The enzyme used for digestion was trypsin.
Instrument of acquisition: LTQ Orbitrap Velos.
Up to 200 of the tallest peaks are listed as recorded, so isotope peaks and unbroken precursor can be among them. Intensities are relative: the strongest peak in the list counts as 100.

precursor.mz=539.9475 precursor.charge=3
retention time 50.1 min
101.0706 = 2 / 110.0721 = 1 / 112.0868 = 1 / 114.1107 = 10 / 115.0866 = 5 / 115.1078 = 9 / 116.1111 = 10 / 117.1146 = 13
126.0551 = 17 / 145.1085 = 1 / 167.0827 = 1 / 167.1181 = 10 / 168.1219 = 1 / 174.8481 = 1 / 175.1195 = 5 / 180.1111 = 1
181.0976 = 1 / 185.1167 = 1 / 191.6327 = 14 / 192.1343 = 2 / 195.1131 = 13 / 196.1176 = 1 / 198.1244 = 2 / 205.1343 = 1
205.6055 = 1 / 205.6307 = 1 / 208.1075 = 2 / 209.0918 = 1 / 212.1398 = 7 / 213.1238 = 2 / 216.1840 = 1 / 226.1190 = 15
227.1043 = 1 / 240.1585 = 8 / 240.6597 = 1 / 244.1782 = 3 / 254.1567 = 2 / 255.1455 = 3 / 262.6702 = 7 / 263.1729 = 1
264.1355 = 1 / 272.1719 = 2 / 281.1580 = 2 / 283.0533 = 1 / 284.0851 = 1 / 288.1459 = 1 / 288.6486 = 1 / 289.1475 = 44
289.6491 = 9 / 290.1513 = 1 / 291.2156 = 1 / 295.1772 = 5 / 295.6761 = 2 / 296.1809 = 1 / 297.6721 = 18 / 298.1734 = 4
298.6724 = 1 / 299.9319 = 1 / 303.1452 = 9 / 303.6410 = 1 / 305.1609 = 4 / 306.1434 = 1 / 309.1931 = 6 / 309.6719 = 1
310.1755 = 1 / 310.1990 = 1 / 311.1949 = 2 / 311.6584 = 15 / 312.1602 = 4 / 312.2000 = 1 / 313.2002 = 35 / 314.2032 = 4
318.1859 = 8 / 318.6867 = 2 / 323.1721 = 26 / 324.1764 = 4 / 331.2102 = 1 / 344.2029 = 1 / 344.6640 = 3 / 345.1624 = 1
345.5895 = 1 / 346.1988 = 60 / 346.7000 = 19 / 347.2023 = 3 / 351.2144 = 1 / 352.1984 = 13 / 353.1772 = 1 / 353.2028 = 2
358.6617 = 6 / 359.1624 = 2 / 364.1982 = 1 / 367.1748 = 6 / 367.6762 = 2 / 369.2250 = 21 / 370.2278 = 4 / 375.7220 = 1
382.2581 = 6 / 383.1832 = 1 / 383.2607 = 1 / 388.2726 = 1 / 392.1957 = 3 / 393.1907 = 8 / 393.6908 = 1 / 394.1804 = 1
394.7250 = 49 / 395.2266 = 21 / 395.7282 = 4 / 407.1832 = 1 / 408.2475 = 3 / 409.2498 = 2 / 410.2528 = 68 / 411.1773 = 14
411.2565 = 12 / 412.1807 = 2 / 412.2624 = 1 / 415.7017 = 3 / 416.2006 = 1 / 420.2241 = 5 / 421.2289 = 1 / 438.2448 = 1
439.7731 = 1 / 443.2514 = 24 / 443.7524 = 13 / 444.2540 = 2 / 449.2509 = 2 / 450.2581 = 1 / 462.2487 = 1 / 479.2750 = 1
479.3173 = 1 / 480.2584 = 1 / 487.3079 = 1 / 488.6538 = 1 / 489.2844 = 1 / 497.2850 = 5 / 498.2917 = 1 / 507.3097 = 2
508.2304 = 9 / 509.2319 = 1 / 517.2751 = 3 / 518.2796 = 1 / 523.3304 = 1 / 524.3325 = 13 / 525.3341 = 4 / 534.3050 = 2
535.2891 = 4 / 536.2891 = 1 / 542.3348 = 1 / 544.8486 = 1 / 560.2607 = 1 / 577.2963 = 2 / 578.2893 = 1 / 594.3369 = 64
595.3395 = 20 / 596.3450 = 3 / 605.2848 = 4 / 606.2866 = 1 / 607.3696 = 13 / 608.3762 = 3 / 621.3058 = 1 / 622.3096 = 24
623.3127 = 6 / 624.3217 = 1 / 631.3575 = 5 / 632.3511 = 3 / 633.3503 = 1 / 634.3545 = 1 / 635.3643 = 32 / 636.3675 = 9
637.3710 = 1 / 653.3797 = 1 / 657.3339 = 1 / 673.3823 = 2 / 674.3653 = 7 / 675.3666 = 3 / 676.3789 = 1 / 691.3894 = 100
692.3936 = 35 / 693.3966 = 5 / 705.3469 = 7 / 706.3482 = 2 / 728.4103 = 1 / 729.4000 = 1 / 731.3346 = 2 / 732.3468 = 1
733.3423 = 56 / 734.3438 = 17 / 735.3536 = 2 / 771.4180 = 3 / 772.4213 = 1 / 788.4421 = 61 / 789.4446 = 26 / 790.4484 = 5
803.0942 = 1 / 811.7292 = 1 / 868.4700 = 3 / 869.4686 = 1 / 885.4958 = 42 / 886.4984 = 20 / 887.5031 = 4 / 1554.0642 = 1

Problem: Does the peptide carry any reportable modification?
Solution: Yes, as follows: an iTRAQ 4-plex tag on the N-terminus and phosphorylation on S2.

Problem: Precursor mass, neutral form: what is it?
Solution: It is 1616.821 Da, since (m/z − 1.00728) × 3 gives that value.

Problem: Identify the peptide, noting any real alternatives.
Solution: [iTRAQ4plex]-VS[Phospho]PPQPPPPQPPR (99%)

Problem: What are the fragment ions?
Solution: 101.0706 Imm-Q, 112.0868 Imm-R-NH3, 114.1107 reporter, 115.1078 reporter, 116.1111 reporter, 117.1146 reporter, 145.1085 cleaved tag, 167.1181 int(PP-CO), 168.1219 int(PP-CO) isotope, 175.1195 y1, 185.1167 y3^2, 195.1131 int(PP), 196.1176 int(PP) isotope, 198.1244 int(PQ-CO), 216.1840 a1, 226.1190 int(PQ), 244.1782 b1, 254.1567 y2-H2O, 255.1455 y2-NH3, 272.1719 y2, 297.6721 y5^2, 298.1734 y5^2 isotope, 298.6724 y5^2 2nd isotope, 313.2002 b2-H3PO4, 314.2032 b2-H3PO4 isotope, 323.1721 int(PPQ), 324.1764 int(PPQ) isotope, 346.1988 y6^2, 346.7000 y6^2 isotope, 347.2023 y6^2 2nd isotope, 351.2144 y3-H2O, 352.1984 y3-NH3, 353.2028 y3-NH3 isotope, 369.2250 y3, 370.2278 y3 isotope, 383.1832 a2, 394.7250 y7^2, 395.2266 y7^2 isotope, 395.7282 y7^2 2nd isotope, 410.2528 b3-H3PO4, 411.1773 b2, 411.2565 b3-H3PO4 isotope, 412.1807 b2 isotope, 412.2624 b3-H3PO4 2nd isotope, 420.2241 int(PPQP), 421.2289 int(PPQP) isotope, 443.2514 y8^2, 443.7524 y8^2 isotope, 444.2540 y8^2 2nd isotope, 479.2750 y4-H2O, 480.2584 y4-NH3, 497.2850 y4, 498.2917 y4 isotope, 507.3097 b4-H3PO4, 508.2304 b3, 509.2319 b3 isotope, 517.2751 int(PPQPP), 518.2796 int(PPQPP) isotope, 577.2963 a4, 594.3369 y5, 595.3395 y5 isotope, 596.3450 y5 2nd isotope, 605.2848 b4, 606.2866 b4 isotope, 635.3643 b5-H3PO4, 636.3675 b5-H3PO4 isotope, 637.3710 b5-H3PO4 2nd isotope, 674.3653 y6-NH3, 675.3666 y6-NH3 isotope, 676.3789 y6-NH3 2nd isotope, 691.3894 y6, 692.3936 y6 isotope, 693.3966 y6 2nd isotope, 705.3469 a5, 706.3482 a5 isotope, 733.3423 b5, 734.3438 b5 isotope, 735.3536 b5 2nd isotope, 771.4180 y7-NH3, 772.4213 y7-NH3 isotope, 788.4421 y7, 789.4446 y7 isotope, 790.4484 y7 2nd isotope, 868.4700 y8-NH3, 869.4686 y8-NH3 isotope, 885.4958 y8, 886.4984 y8 isotope, 887.5031 y8 2nd isotope

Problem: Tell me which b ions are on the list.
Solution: b1, b2, b3, b4 and b5.